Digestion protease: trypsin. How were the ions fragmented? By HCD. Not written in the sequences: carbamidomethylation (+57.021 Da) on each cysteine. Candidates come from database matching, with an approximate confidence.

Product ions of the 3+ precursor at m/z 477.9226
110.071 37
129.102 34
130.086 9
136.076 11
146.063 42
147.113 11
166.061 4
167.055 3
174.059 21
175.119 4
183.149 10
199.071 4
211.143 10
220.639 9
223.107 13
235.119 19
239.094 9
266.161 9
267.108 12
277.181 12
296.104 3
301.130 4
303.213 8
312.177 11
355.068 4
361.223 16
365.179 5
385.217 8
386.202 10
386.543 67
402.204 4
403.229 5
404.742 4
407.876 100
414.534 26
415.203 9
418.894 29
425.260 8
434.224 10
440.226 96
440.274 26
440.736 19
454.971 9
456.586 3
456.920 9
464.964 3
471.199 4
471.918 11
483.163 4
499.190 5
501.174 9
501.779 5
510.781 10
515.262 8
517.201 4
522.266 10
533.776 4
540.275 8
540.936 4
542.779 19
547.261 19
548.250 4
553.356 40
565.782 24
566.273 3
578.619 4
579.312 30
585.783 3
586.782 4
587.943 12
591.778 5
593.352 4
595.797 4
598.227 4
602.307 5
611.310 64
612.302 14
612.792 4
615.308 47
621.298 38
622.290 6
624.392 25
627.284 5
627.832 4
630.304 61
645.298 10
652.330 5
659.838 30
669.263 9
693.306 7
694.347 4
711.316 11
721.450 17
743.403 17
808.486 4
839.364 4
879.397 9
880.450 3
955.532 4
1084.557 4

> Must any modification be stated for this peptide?
Yes, it bears oxidation on M5.

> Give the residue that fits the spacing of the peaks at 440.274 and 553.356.
Difference 113.082, in line with leucine or isoleucine (L/I) (residue mass 113.084).

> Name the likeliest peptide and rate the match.
- LPHEM[+15.9949]SPALHRK (high)

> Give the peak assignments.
{"110.071": "immonium H", "129.102": "y1-H2O+", "130.086": "y1-NH3+", "147.113": "y1+", "183.149": "a2+", "211.143": "b2+", "220.639": "y3++", "277.181": "y4++", "303.213": "y2+", "361.223": "y6++", "404.742": "y7++", "407.876": "y10+++", "440.226": "y11+++", "440.274": "y3+", "456.586": "parent-CH4SO+++", "471.918": "parent-H2O+++", "501.174": "HEM[+15.9949]S internal", "510.781": "y9-CH4SO++", "533.776": "y9-H2O++", "542.779": "y9++", "553.356": "y4+", "579.312": "y10-CH4SO++", "598.227": "PHEM[+15.9949]S internal", "602.307": "y10-H2O++", "611.310": "y10++", "624.392": "y5+", "659.838": "y11++", "693.306": "b6-H2O+", "711.316": "b6+", "721.450": "y6+", "808.486": "y7+", "879.397": "b8+", "1084.557": "y9+"}